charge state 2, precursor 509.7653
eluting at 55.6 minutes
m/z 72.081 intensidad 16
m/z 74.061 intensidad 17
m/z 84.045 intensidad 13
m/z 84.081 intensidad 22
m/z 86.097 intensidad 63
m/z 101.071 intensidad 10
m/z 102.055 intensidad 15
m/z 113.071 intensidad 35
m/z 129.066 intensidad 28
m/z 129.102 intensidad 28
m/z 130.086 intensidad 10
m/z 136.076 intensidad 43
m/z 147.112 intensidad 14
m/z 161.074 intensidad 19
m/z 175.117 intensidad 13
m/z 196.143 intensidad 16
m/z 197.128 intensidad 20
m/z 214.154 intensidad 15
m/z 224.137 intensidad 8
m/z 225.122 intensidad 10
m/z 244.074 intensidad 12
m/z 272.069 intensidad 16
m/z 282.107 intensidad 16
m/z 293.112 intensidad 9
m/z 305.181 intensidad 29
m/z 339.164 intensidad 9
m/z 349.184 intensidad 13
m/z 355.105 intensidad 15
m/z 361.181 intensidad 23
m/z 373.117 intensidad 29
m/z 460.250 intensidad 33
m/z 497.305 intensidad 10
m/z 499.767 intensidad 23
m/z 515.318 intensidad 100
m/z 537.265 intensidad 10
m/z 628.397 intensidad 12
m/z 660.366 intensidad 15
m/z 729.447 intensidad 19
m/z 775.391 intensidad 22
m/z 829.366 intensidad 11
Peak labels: {"immonium T": 74.061, "immonium E-H2O": 84.045, "immonium K-NH3": 84.081, "immonium L/I": 86.097, "a1": 102.055, "y1-H2O": 129.102, "y1-NH3": 130.086, "y1": 147.112, "b2-H2O": 272.069, "y3": 305.181, "b3-H2O": 373.117, "y5-H2O": 497.305, "y5": 515.318, "y6": 628.397, "y7": 729.447}
Hits:
#1 EC[+57.0215]TLPLTGK	99%
Modifications: carbamidomethylation on C2
Molecular formula: C43H75N11O15S
Theoretical neutral mass: 1017.5165 Da
Backbone bonds with an ion: 5 of 8
From protein: ScoB (BATR1942_17510, A0ABM5M2U1)
Protein positions: 157-165
Precursor neutral mass: 1017.516 Da
Order not fixed by the main ion series: E1-C2, P5-L6, T7-G8
Probable second peptide in the scan: QLDSIVGER [z=2] - y1 175.117, y3 361.181, y4 460.250, y6 660.366, y7 775.391

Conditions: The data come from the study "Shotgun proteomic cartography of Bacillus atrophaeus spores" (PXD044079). Sample: Bacillus atrophaeus ATCC 9372. Sample conditions: strain: ATCC 9372; material: spores; extract: SDS-PAGE single band, trypsin digest. Proteins were digested with trypsin. The spectra were recorded on Q Exactive HF.